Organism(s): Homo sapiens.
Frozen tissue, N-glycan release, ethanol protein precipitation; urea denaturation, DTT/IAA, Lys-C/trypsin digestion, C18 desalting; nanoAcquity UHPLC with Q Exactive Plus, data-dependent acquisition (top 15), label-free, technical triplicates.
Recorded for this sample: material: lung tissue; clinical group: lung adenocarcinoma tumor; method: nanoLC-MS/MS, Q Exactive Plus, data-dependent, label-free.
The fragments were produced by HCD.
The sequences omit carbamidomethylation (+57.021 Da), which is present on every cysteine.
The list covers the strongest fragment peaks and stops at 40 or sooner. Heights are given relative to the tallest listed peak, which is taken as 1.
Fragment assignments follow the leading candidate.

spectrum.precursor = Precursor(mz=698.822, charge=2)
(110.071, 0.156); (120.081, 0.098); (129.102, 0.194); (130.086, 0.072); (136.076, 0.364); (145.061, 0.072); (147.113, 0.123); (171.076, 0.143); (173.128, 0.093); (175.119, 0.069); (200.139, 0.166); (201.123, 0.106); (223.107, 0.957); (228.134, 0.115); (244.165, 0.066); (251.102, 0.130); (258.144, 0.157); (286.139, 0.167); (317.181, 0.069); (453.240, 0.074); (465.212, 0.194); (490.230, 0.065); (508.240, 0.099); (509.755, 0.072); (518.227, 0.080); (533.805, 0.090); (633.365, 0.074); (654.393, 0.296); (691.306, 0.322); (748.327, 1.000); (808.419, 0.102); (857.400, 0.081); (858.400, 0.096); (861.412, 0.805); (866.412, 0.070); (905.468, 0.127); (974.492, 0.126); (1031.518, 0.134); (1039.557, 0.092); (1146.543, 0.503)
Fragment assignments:
- y1 +K, 147.113
- y4 +CGT, 465.212
- y6 +PE, 691.306
- y7 +G, 748.327
- y8 +L, 861.412
- y9 +I, 974.492
- y10 +G, 1031.518
- y11 +N(deam), 1146.543
- b2 +SY, 251.102
- y1-H2O, 129.102
- y1-NH3, 130.086
- b5-H2O, 518.227
- a2, 223.107
- int N(deam)GI, 286.139
- imm Y, 136.076
Proposed peptides:
#1 SYN(deam)GILGPECGTK (prob. 0.99)
Formula: C59H93N15O22S
Monoisotopic mass: 1395.6340 Da
Explained intensity: 66%
Backbone bonds with an ion: 8 of 12
Protein match: Protein-glutamine gamma-glutamyltransferase 2 (TGM2, P21980)
Protein positions: 515-527
Organism: Homo sapiens
Neutral mass: 1395.629 Da
Residues whose order the peaks leave open: S1-Y2, P8-E9, C10-T12